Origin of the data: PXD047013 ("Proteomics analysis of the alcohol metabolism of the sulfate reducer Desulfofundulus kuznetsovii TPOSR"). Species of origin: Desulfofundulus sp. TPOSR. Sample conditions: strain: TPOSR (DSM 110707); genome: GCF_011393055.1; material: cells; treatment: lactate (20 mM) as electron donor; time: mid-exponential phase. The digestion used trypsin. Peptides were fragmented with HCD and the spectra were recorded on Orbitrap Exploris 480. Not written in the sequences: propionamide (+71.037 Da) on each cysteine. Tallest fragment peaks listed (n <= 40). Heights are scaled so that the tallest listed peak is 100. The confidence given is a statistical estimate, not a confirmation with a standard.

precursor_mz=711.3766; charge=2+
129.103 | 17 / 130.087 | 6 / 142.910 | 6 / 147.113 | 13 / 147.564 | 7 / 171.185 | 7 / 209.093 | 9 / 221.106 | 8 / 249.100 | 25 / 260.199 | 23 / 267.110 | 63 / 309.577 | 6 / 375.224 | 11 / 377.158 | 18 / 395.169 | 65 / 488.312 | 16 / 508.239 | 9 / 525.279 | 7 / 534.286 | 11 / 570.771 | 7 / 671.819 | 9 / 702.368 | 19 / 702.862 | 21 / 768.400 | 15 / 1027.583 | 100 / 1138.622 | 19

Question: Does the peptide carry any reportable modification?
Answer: No reportable modification.

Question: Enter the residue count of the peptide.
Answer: Residue count: 12.

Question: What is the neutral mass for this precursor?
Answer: Neutral mass: 1420.739 Da; formula: (m/z − 1.00728) × 2.

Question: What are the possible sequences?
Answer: EHQPQNTVIDLK
Confidence: near certain
Other candidates: -

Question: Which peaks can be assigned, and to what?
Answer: {"y1 +K": 147.11, "y2 +L": 260.20, "y3 +D": 375.22, "y4 +I": 488.31, "y9": 1027.58, "b2 +EH": 267.11, "b3 +Q": 395.17, "y1-H2O": 129.10, "y1-NH3": 130.09, "y10-NH3": 1138.62, "b2-H2O": 249.10, "b3-H2O": 377.16, "prec-H2O(2+)": 702.37, "prec-NH3(2+)": 702.86}

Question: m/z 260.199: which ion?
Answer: The ion observed at m/z 260.199 is y2. It represents the last 2 residues (LK), charge 1+.

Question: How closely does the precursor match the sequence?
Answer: We calculate m/z 711.3728, so the error is +5.3 ppm.

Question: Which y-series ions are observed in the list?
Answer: y1, y2, y3, y4 and y9.

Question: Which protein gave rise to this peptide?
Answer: 3-deoxy-D-arabinoheptulosonate-7-phosphate synthase (SAMN02745219_02015, A0A1M6HH68, Desulfofundulus thermosubterraneus), residues 10 to 21.